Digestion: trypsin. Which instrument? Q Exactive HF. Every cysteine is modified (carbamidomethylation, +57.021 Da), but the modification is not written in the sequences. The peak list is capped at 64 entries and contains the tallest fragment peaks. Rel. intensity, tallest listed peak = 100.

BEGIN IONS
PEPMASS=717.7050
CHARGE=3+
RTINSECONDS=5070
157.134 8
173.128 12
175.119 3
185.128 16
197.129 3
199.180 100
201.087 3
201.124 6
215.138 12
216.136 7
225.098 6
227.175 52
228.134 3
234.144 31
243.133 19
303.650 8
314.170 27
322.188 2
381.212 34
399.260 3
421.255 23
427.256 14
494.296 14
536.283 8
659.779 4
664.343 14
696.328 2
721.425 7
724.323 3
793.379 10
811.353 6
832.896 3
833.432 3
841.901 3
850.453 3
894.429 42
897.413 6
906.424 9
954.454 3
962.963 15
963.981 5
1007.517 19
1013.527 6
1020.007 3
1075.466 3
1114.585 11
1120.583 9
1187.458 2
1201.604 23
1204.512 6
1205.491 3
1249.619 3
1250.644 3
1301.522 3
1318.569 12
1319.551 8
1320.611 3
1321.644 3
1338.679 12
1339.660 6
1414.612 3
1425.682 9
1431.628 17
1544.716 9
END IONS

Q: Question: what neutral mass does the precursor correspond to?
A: Taking the proton mass 1.00728 off the m/z and then multiplying by 3 gives 2150.093 Da.

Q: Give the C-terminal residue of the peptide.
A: That is lysine (K).

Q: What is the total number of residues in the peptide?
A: Residue count: 18.

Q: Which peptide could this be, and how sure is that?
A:
#1 LLLEEQSHSTYENLLFSK [99%]

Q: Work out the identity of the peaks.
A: {"199.180": "a2+", "227.175": "b2+", "381.212": "y3+", "234.144": "y2+", "1201.604": "y10+", "243.133": "int LE", "962.963": "y16++", "494.296": "y4+", "215.138": "int LE-CO", "1338.679": "y11+", "1114.585": "y9+", "1544.716": "b13+", "906.424": "y15++", "1425.682": "y12+", "216.136": "y2-H2O+", "721.425": "y6+", "1013.527": "y8+", "225.098": "int SH", "897.413": "y15-H2O++", "841.901": "y14++", "832.896": "y14-H2O++", "833.432": "y7-NH3+", "1321.644": "y11-NH3+", "954.454": "y16-NH3++", "228.134": "int NL"}

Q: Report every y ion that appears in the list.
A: y2, y3, y4, y6, y8, y9, y10, y11, y12, y14, y15 and y16.